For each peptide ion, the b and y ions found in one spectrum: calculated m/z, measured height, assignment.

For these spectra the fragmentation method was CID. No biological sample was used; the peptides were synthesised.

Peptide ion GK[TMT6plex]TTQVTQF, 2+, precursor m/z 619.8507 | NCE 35
294.145 | 90 [y2]
373.224 | 10 [b5^2]
395.193 | 150 [y3]
415.287 | 60 [b2]
422.758 | 70 [b6^2]
473.282 | 140 [b7^2]
494.261 | 60 [y4]
516.334 | 50 [b3]
537.311 | 1000 [b8^2]
591.340 | 40 [y8^2]
723.367 | 20 [y6]
745.441 | 130 [b5]
824.415 | 20 [y7]
844.509 | 400 [b6]
945.557 | 270 [b7]

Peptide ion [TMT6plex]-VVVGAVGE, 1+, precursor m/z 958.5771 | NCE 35
329.239 | 130 [b1]
428.307 | 270 [b2]
527.375 | 300 [b3]
584.397 | 310 [b4]
630.346 | 20 [y7]
655.434 | 830 [b5]
754.502 | 1000 [b6]
811.524 | 270 [b7]

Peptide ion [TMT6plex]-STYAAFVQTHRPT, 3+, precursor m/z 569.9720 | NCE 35
217.118 | 90 [y2]
255.643 | 30 [y4^2]
306.167 | 40 [y5^2]
370.196 | 30 [y6^2]
373.219 | 90 [y3]
418.250 | 20 [b2]
419.730 | 90 [y7^2]
493.264 | 130 [y8^2]
510.278 | 1000 [y4]
528.783 | 70 [y9^2]
581.313 | 60 [b3]
611.326 | 270 [y5]
645.833 | 30 [y11^2]
652.350 | 140 [b4]
668.348 | 70 [b10^2]
696.357 | 30 [y12^2]
723.387 | 480 [b5]
739.385 | 300 [y6]
746.399 | 400 [b11^2]
794.925 | 10 [b12^2]
838.453 | 100 [y7]
870.456 | 340 [b6]
969.524 | 90 [b7]
985.521 | 50 [y8]
1097.583 | 20 [b8]

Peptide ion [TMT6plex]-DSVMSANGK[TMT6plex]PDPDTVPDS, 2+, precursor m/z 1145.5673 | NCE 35
345.197 | 20 [b1]
531.298 | 60 [b3]
662.338 | 40 [b4]
674.868 | 100 [b9^2]
723.395 | 30 [b10^2]
730.325 | 110 [y7]
735.867 | 20 [y12^2]
749.370 | 40 [b5]
780.908 | 1000 [b11^2]
820.407 | 20 [b6]
880.422 | 20 [y15^2]
886.948 | 400 [b13^2]
934.450 | 20 [b7]
937.472 | 100 [b14^2]
942.405 | 30 [y9]
973.472 | 20 [y17^2]
987.006 | 670 [b15^2]
991.472 | 10 [b8]
1093.046 | 260 [b17^2]
1348.729 | 170 [b9]
1356.684 | 10 [y11]
1560.809 | 250 [b11]
1628.797 | 30 [y14]
1759.837 | 10 [y15]
1945.937 | 30 [y17]

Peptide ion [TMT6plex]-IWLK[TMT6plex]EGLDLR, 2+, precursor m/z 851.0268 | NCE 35
288.203 | 480 [y2]
343.254 | 70 [b1]
403.230 | 10 [y3]
529.334 | 60 [b2]
530.322 | 20 [y7^2]
564.863 | 30 [b5^2]
573.336 | 140 [y5]
586.864 | 30 [y8^2]
593.373 | 10 [b6^2]
642.418 | 50 [b3]
649.915 | 30 [b7^2]
679.903 | 70 [y9^2]
702.378 | 50 [y6]
707.429 | 210 [b8^2]
763.971 | 100 [b9^2]
999.676 | 70 [b4]
1059.636 | 70 [y7]
1128.718 | 150 [b5]
1172.720 | 40 [y8]
1185.740 | 20 [b6]
1298.824 | 50 [b7]
1358.799 | 130 [y9]
1413.851 | 1000 [b8]
1526.935 | 60 [b9]

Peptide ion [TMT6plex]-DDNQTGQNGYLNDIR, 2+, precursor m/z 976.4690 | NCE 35
288.203 | 370 [y2]
345.197 | 120 [b1]
403.230 | 20 [y3]
460.224 | 450 [b2]
482.746 | 10 [y8^2]
517.273 | 50 [y4]
546.775 | 10 [y9^2]
574.267 | 210 [b3]
575.286 | 80 [y10^2]
625.810 | 10 [y11^2]
630.357 | 90 [y5]
689.839 | 20 [y12^2]
702.326 | 170 [b4]
793.420 | 40 [y6]
803.373 | 190 [b5]
804.374 | 70 [y14^2]
850.442 | 230 [y7]
860.395 | 100 [b6]
964.485 | 140 [y8]
988.453 | 140 [b7]
1092.543 | 60 [y9]
1102.496 | 160 [b8]
1149.565 | 190 [y10]
1159.518 | 90 [b9]
1250.612 | 170 [y11]
1322.581 | 190 [b10]
1378.671 | 270 [y12]
1435.665 | 110 [b11]
1492.714 | 490 [y13]
1549.708 | 70 [b12]
1607.741 | 190 [y14]
1664.735 | 1000 [b13]
1777.819 | 80 [b14]

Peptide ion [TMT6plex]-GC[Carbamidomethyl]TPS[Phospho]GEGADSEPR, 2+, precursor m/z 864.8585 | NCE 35
272.172 | 340 [y2]
287.192 | 60 [b1]
366.170 | 40 [y7^2]
401.214 | 150 [y3]
430.691 | 60 [y8^2]
447.222 | 130 [b2]
459.202 | 150 [y9^2]
488.246 | 1000 [y4]
542.701 | 70 [y10^2]
548.270 | 510 [b3]
591.227 | 110 [y11^2]
603.273 | 120 [y5]
641.751 | 100 [y12^2]
645.323 | 190 [b4]
674.310 | 270 [y6]
721.766 | 210 [y13^2]
731.332 | 680 [y7]
812.321 | 500 [b5]
869.343 | 10 [b6]
917.396 | 690 [y9]
998.385 | 240 [b7]
1055.407 | 50 [b8]
1084.394 | 260 [y10]
1126.444 | 80 [b9]
1181.447 | 320 [y11]
1241.471 | 430 [b10]
1282.495 | 60 [y12]
1442.525 | 30 [y13]
1457.545 | 200 [b12]
1554.598 | 180 [b13]

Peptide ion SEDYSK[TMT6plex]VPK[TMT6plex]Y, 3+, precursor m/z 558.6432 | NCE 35
182.081 | 20 [y1]
217.082 | 10 [b2]
318.700 | 90 [y3^2]
332.109 | 20 [b3]
470.235 | 170 [b6^2]
495.172 | 20 [b4]
519.769 | 540 [b7^2]
539.339 | 30 [y2]
546.863 | 50 [y5^2]
590.379 | 60 [y6^2]
636.392 | 1000 [y3]
671.910 | 30 [y7^2]
729.424 | 50 [y8^2]
735.460 | 50 [y4]
746.924 | 20 [b9^2]
1038.531 | 30 [b7]

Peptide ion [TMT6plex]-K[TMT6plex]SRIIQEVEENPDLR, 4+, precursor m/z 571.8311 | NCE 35
175.119 | 30 [y1]
250.645 | 30 [y4^2]
288.203 | 510 [y2]
294.218 | 10 [b1^2]
315.220 | 10 [b4^3]
395.601 | 20 [b6^3]
403.230 | 20 [y3]
415.784 | 10 [b3^2]
438.615 | 270 [b7^3]
471.638 | 140 [b8^3]
472.326 | 120 [b4^2]
486.243 | 20 [y8^2]
500.283 | 140 [y4]
514.652 | 440 [b9^3]
528.868 | 20 [b5^2]
537.621 | 10 [y13^3]
550.765 | 40 [y9^2]
557.666 | 280 [b10^3]
587.428 | 20 [b1]
592.898 | 40 [b6^2]
595.681 | 560 [b11^3]
614.326 | 90 [y5]
628.031 | 50 [b12^3]
657.419 | 160 [b7^2]
666.374 | 1000 [b13^3]
704.068 | 20 [b14^3]
706.953 | 180 [b8^2]
743.368 | 90 [y6]
771.474 | 230 [b9^2]
835.996 | 270 [b10^2]
872.411 | 80 [y7]
893.017 | 310 [b11^2]
971.479 | 10 [y8]

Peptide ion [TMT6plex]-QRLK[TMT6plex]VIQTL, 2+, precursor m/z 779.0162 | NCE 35
358.229 | 30 [b1]
361.208 | 10 [y3]
492.840 | 40 [b4^2]
514.330 | 40 [b2]
542.374 | 250 [b5^2]
598.916 | 330 [b6^2]
600.406 | 30 [y8^2]
627.414 | 20 [b3]
662.945 | 1000 [b7^2]
713.469 | 570 [b8^2]
930.619 | 50 [y6]
984.672 | 30 [b4]
1043.703 | 70 [y7]
1083.740 | 40 [b5]
1196.824 | 100 [b6]
1199.804 | 20 [y8]
1324.883 | 30 [b7]